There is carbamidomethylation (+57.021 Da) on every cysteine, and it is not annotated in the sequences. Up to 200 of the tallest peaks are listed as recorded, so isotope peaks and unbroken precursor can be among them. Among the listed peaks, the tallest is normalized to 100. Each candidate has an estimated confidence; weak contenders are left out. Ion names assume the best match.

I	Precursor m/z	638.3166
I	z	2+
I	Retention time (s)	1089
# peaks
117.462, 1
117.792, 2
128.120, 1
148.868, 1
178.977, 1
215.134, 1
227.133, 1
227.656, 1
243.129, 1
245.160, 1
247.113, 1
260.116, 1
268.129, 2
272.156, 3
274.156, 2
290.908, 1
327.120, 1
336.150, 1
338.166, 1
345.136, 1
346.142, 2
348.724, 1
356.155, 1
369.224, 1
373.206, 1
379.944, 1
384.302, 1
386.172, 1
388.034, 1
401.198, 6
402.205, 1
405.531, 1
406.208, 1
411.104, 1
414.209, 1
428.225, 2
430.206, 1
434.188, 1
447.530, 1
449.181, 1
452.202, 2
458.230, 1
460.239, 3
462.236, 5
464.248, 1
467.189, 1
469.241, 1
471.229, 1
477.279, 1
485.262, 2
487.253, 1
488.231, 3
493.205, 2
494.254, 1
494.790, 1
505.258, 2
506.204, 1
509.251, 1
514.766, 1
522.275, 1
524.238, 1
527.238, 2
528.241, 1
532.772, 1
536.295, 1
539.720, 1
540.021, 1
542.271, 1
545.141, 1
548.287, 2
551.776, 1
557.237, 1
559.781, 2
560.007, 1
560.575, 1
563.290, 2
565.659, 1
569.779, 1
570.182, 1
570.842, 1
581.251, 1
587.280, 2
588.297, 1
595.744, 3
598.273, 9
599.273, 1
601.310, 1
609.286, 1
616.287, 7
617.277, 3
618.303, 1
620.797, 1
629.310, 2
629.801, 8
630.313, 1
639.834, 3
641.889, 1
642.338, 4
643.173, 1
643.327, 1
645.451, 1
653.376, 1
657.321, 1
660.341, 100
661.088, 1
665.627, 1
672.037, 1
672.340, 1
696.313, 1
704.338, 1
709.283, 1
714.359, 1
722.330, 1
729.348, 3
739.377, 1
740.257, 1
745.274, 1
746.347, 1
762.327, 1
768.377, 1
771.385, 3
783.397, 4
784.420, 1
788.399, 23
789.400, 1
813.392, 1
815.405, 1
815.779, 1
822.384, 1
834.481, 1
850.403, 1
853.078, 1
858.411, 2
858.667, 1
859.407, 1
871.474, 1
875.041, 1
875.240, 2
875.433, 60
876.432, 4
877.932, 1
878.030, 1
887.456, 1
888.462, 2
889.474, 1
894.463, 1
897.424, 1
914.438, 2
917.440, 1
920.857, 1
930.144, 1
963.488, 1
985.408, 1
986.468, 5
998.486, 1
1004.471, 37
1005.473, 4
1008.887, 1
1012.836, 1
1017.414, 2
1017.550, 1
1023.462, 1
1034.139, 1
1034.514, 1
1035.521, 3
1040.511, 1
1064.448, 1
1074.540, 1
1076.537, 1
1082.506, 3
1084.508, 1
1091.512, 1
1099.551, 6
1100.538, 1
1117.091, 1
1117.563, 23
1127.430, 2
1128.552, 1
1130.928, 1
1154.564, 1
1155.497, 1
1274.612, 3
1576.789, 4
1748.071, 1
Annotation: 462.236 (y3); 563.290 (y4); 660.341 (y5); 788.399 (y6); 875.433 (y7); 1004.471 (y8); 1117.563 (y9); 272.156 (b3); 401.198 (b4); 488.231 (b5); 616.287 (b6); 642.338 (y5-18); 858.411 (y7-17); 986.468 (y8-18); 1099.551 (y9-18); 1100.538 (y9-17); 598.273 (b6-18); 696.313 (b7-17); 897.424 (b9-18); 373.206 (a4); 460.239 (a5); 588.297 (a6); 629.310 (precursor-18(2+)); 629.801 (precursor-17(2+)); 345.136 (internal-ESQ); 402.205 (b4+i); 599.273 (b6-18+i); 789.400 (y6+i); 859.407 (y7-17+i); 876.432 (y7+i); 1005.473 (y8+i)
Sequences that fit:
- SALESQPTTWR - secure
Modifications: none
Calculated monoisotopic mass: 1274.6255 Da
Precursor mass error: -5.4 ppm
Explained intensity: 67%
Cleavages seen: 7 of 10
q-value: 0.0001
Species: Periconia digitata
Peptide ends: one end was not made by the enzyme

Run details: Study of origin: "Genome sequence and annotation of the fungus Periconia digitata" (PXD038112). The material is from Periconia digitata. The sample: strain: Y3 (CNCM I-4278); material: mycelium. Proteins were cut into peptides with trypsin. Note that the instrument was timsTOF Pro.